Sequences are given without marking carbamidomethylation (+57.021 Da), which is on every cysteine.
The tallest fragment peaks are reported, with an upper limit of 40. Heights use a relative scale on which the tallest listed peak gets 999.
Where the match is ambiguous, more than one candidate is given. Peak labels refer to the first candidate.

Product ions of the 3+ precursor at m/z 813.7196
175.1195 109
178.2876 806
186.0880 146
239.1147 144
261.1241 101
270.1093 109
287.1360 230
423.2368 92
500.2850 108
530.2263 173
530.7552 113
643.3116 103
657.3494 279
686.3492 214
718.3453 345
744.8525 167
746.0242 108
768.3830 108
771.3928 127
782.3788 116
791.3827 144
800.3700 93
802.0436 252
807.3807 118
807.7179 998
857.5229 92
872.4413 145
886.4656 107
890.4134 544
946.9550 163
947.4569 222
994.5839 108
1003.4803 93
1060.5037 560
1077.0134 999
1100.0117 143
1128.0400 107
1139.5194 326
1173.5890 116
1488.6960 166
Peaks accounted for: 175.1195 (y1); 186.0880 (b2); 261.1241 (PY internal); 270.1093 (b3-17); 287.1360 (b3); 423.2368 (y3); 530.2263 (b5-17); 530.7552 (y9^2+); 643.3116 (b6-17); 657.3494 (y5); 718.3453 (y18^3+); 744.8525 (y13^2+); 771.3928 (y6); 800.3700 (y14-17^2+); 807.7179 (p-18^3+); 872.4413 (y7); 890.4134 (y15^2+); 946.9550 (y16^2+); 947.4569 (y16^2+ isotope); 1003.4803 (y8); 1060.5037 (y9); 1077.0134 (y18^2+); 1173.5890 (y10); 1488.6960 (y13)
Ranking: {"QGTPYIYQGEEIGMTNPHFTR": "very strong"}
Modifications: none
Formula: C108H159N29O34S
Theoretical neutral mass: 2438.1325 Da
Share of listed intensity explained: 67%
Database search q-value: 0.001
Protein match: Trehalose-6-phosphate hydrolase (treC, P28904)
Species: Escherichia coli
Precursor neutral mass: 2438.137 Da
Termini: one end was not made by the enzyme

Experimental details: Origin (species): Escherichia coli. Experimental condition: fraction: peptide SEC fraction 9. Cleaved with trypsin. These are HCD spectra acquired on Orbitrap Fusion Lumos.